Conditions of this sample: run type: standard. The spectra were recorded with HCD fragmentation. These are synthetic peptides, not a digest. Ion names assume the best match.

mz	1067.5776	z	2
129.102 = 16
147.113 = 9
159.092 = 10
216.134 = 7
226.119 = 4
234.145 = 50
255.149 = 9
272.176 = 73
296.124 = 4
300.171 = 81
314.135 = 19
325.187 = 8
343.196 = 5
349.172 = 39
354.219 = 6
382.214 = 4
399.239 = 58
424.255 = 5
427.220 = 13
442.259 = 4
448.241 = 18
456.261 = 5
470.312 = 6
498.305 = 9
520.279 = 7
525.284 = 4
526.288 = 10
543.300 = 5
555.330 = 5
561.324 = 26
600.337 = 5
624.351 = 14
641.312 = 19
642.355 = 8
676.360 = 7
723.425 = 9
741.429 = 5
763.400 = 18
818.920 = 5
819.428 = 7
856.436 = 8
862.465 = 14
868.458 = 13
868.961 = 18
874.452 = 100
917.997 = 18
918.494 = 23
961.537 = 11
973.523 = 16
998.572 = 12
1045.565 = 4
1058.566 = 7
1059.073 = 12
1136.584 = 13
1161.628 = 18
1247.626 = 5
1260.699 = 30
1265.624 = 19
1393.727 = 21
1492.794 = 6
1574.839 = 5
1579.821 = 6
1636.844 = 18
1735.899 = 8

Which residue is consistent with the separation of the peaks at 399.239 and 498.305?
The spacing of 99.066 matches valine (V), whose residue mass is 99.068.

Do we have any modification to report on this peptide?
Modifications to report: none.

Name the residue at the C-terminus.
K, lysine.

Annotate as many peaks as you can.
147.113 is y1+, 234.145 is y2+, 349.172 is y3+, 448.241 is y4+, 561.324 is y5+, 874.452 is y8+, 973.523 is y9+, 1136.584 is y10+, 1265.624 is y11+, 1393.727 is y12+, 1492.794 is y13+, 1579.821 is y14+, 1636.844 is y15+, 818.920 is y15++, 1735.899 is y16+, 868.458 is y16++, 917.997 is y17++, 300.171 is b2+, 399.239 is b3+, 498.305 is b4+, 555.330 is b5+, 642.355 is b6+, 741.429 is b7+, 998.572 is b9+, 1161.628 is b10+, 1260.699 is b11+, 129.102 is y1-H2O+, 216.134 is y2-H2O+, 856.436 is y8-H2O+, 1247.626 is y11-H2O+, 624.351 is b6-H2O+, 723.425 is b7-H2O+, 272.176 is a2+, 470.312 is a4+, 1058.566 is parent-H2O++, 296.124 is internal PTD-H2O, 314.135 is internal PTD, 343.196 is internal VVGS, 427.220 is internal PTDL, 520.279 is internal VKEY, 526.288 is internal PTDLV, 641.312 is internal PTDLVD, 159.092 is imm. W, 819.428 is y15++ M+1, 868.961 is y16++ M+1, 918.494 is y17++ M+1, 1059.073 is parent-H2O++ M+1

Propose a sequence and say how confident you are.
WIVVGSVKEYVPTDLVDSK
How sure: 99%
Other contenders: none

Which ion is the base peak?
At m/z 874.452 the ion is y8+, which denotes the last 8 residues (PTDLVDSK), charge 1+.

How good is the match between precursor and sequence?
Calc. m/z 1067.5752, error +2.3 ppm.

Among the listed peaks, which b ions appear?
b2, b3, b4, b5, b6, b7, b9, b10 and b11.